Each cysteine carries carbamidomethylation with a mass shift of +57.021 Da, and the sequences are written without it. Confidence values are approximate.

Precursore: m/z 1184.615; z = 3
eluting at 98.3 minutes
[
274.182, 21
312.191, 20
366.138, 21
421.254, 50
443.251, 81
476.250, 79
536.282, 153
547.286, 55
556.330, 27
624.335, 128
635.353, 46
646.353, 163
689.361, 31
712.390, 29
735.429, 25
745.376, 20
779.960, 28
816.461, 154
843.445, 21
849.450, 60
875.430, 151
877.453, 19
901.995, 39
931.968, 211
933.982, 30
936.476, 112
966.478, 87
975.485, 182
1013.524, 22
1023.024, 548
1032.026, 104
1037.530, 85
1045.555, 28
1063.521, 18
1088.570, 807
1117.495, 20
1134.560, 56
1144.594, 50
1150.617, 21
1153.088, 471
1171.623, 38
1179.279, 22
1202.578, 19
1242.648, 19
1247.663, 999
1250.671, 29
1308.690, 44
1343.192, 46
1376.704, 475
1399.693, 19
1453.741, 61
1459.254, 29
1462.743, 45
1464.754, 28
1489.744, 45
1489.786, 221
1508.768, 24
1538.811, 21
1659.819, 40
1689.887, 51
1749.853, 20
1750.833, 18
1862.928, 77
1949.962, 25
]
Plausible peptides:
#1 YGAALAVGISCAGTGLSEAISLLEPLTSDVVDFVR [99%]
Backbone bonds with an ion: 20 of 34
Observed mass: 3550.823 Da
Labelled peaks:
[
274.182, 21 [unknown]
312.191, 20 [int. PLT]
366.138, 21 [unknown]
421.254, 50 [y3]
443.251, 81 [int. SLLE]
476.250, 79 [b5]
536.282, 153 [y4]
547.286, 55 [b6]
556.330, 27 [unknown]
624.335, 128 [y11^2+]
635.353, 46 [y5]
646.353, 163 [b7]
689.361, 31 [unknown]
712.390, 29 [unknown]
735.429, 25 [unknown]
745.376, 20 [unknown]
779.960, 28 [unknown]
816.461, 154 [b9]
843.445, 21 [unknown]
849.450, 60 [y7]
875.430, 151 [unknown]
877.453, 19 [unknown]
901.995, 39 [y16^2+]
931.968, 211 [unknown]
933.982, 30 [unknown]
936.476, 112 [y8]
966.478, 87 [unknown]
975.485, 182 [unknown]
1013.524, 22 [unknown]
1023.024, 548 [unknown]
1032.026, 104 [unknown]
1037.530, 85 [y9]
1045.555, 28 [y19^2+]
1063.521, 18 [b11]
1088.570, 807 [unknown]
1117.495, 20 [unknown]
1134.560, 56 [b12]
1144.594, 50 [unknown]
1150.617, 21 [y10]
1153.088, 471 [unknown]
1171.623, 38 [unknown]
1179.279, 22 [unknown]
1202.578, 19 [unknown]
1242.648, 19 [unknown]
1247.663, 999 [y11]
1250.671, 29 [unknown]
1308.690, 44 [unknown]
1343.192, 46 [unknown]
1376.704, 475 [y12]
1399.693, 19 [unknown]
1453.741, 61 [y28^2+]
1459.254, 29 [unknown]
1462.743, 45 [b16]
1464.754, 28 [unknown]
1489.744, 45 [unknown]
1489.786, 221 [y13]
1508.768, 24 [unknown]
1538.811, 21 [y30^2+]
1659.819, 40 [unknown]
1689.887, 51 [y15]
1749.853, 20 [b19]
1750.833, 18 [unknown]
1862.928, 77 [b20]
1949.962, 25 [b21]
]

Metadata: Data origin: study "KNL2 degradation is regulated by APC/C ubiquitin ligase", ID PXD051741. Sample origin: Arabidopsis thaliana. GS-tagged KNL2 was affinity-purified on IgG magnetic beads from PSB-D cell extracts, separated by SDS-PAGE, and the gel lanes were sliced and digested in-gel with trypsin. Peptides were run on a C18 nanoLC coupled to a maXis plus UHR-QTOF with DDA and CID. Experimental condition: extract: IgG bead affinity purification, in-gel tryptic digest. Digestion: trypsin. Instrument | maXis.